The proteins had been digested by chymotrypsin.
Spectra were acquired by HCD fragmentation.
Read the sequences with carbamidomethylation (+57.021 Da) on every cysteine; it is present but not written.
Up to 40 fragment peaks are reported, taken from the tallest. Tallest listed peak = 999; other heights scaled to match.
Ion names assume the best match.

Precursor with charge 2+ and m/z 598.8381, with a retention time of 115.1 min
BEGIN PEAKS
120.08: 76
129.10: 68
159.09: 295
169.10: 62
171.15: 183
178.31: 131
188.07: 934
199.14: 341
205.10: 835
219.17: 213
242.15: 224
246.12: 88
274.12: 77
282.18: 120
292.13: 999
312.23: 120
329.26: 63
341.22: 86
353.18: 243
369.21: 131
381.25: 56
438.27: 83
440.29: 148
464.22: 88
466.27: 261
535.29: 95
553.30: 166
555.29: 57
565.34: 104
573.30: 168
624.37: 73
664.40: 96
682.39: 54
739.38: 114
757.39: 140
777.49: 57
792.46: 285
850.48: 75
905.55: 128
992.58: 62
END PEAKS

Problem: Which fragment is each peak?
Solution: y1 at 205.10, y2 at 292.13, y5 at 573.30, y7 at 757.39, b2 at 199.14, b3 at 312.23, b4 at 440.29, b6 at 624.37, b8 at 792.46, b9 at 905.55, b10 at 992.58, y2-H2O at 274.12, y5-H2O at 555.29, y7-H2O at 739.38, a2 at 171.15, PA internal at 169.10, LQ internal at 242.15, PAL internal at 282.18, VLQ internal at 341.22, PSPA internal at 353.18, SPAL internal at 369.21, VLQP internal at 438.27, PSPAL internal at 466.27, PSPALS internal at 553.30, imm(W) at 159.09

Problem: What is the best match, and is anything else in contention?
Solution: VVLQPSPALSW
Chance of being right: 0.99